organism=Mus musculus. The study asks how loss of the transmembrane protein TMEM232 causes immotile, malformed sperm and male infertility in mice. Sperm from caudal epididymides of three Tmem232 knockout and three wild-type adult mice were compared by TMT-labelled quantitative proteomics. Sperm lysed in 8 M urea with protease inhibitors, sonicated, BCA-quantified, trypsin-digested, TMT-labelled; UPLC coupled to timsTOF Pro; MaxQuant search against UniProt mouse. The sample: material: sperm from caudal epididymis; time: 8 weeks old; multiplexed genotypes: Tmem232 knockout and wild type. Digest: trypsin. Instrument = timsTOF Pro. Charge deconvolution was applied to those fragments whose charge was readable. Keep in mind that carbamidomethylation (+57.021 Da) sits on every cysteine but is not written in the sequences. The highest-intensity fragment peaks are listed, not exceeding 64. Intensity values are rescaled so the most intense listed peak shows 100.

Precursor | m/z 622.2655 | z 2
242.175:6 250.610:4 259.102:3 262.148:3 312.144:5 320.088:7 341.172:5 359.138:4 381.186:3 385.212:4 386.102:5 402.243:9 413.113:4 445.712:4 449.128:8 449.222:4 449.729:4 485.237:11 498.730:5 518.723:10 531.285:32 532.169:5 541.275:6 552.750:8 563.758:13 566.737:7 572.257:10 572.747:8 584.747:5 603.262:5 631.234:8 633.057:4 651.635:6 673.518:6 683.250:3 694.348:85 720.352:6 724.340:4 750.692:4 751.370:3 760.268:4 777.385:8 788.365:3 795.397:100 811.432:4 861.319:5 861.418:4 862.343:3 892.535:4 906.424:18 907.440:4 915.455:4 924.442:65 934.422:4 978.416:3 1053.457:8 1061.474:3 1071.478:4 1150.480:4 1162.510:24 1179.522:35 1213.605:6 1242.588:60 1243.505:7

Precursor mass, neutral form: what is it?
The value is 1242.516 Da, the product of (m/z − 1.00728) and 2.

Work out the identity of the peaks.
y6	795.397
y5	694.348
y7	924.442
y4	531.285
y7-H2O	906.424
y3	402.243
y8-H2O	1053.457
y6-H2O	777.385
b4	449.128
b3	320.088
b5-H2O	532.169
y9-H2O^2	584.747
y3-NH3	385.212
y8	1071.478

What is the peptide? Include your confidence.
GDM[+15.9949]ETYENIR
Match probability: 99%